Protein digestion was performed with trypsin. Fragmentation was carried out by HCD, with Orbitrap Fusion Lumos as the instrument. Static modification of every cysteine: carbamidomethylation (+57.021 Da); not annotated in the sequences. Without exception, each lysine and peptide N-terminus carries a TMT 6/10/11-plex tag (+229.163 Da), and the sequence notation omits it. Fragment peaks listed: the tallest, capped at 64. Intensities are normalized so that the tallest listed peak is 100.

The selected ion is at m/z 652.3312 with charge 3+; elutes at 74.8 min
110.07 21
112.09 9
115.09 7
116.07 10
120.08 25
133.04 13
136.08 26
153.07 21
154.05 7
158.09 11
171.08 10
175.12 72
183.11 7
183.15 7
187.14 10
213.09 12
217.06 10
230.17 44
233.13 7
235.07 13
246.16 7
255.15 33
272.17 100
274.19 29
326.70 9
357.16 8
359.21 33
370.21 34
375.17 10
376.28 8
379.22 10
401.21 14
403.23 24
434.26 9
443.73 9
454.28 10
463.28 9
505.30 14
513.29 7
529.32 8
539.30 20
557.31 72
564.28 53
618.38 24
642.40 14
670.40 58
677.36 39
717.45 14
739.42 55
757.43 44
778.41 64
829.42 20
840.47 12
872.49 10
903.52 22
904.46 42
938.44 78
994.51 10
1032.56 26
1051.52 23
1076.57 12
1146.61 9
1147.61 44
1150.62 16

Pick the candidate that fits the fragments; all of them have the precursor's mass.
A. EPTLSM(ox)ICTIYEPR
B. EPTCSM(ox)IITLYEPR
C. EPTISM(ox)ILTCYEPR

A, EPTLSM(ox)ICTIYEPR.

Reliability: very high, 99%
Annotated peaks:
y2	272.17
y7	938.44
b3	557.31
y1	175.12
y6	778.41
b4	670.40
b5-H2O	739.42
y4	564.28
b5	757.43
cleaved tag	230.17
b6	904.46
y5	677.36
b1	359.21
y2-NH3	255.15
imm(Y)	136.08
y8	1051.52
b3-H2O	539.30
a4	642.40
y3	401.21
internal SM(ox)	235.07
imm(C(cam))	133.04
b6-CH4SO	840.47
y1-NH3	158.09
internal ICT	375.17
internal SM(ox)-H2O	217.06
imm(R-NH3)	112.09
internal ICT-H2O	357.16
a3	529.32